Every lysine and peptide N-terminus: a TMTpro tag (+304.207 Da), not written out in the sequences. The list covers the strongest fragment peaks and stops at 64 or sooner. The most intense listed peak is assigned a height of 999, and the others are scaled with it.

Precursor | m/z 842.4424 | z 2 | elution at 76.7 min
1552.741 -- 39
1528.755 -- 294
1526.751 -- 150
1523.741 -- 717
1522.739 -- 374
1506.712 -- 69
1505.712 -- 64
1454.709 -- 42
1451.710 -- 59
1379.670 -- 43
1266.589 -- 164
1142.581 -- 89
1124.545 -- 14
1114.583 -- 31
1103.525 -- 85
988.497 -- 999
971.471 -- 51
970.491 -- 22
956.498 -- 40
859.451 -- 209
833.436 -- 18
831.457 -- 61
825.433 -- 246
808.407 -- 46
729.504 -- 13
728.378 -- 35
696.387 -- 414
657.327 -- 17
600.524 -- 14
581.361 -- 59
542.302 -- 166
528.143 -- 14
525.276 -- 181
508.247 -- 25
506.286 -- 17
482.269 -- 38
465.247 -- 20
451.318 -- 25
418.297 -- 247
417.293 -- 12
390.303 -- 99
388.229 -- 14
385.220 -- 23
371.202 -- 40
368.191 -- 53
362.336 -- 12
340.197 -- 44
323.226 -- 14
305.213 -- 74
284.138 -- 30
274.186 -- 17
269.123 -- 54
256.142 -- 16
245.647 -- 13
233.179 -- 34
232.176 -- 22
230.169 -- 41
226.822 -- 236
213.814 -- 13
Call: LYDYPWPGNVR (almost certain)
Modifications: only the fixed ones
Formula: C74[13C]7H115N17[15N]2O20
Share of listed intensity explained: 58%
Protein: Nitrogen fixation specific regulatory protein NifA (nifA, Q6MRD2)
Position in protein: 426-436
Organism: Bdellovibrio bacteriovorus
Measured neutral mass: 1682.870 Da
Order taken from the database: P7-G8, V10-R11
Annotation:
y2	274.186
y3	388.229
y5	542.302
y6	728.378
y7	825.433
y8	988.497
y9	1103.525
y10	1266.589
b1	418.297
b2	581.361
b3	696.387
b4	859.451
b5	956.498
b6	1142.581
y3-NH3	371.202
y5-NH3	525.276
y7-NH3	808.407
y8-NH3	971.471
a1	390.303
a4	831.457
a6	1114.583
p-H2O²⁺	833.436
internal-PW-CO	256.142
internal-PGN	269.123
internal-PW	284.138
internal-PGNV	368.191
cleaved tag	305.213

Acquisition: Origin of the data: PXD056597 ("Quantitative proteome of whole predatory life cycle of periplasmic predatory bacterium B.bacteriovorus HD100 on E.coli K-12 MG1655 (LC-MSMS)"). Source organism: Bdellovibrio bacteriovorus HD100. Sample conditions: strain: HD100 and K-12 MG1655; material: cell pellet; genotype: wild type; medium: Ca/HEPES buffer. Cleavage enzyme: trypsin. Mass spectrometer used: Orbitrap Fusion Lumos.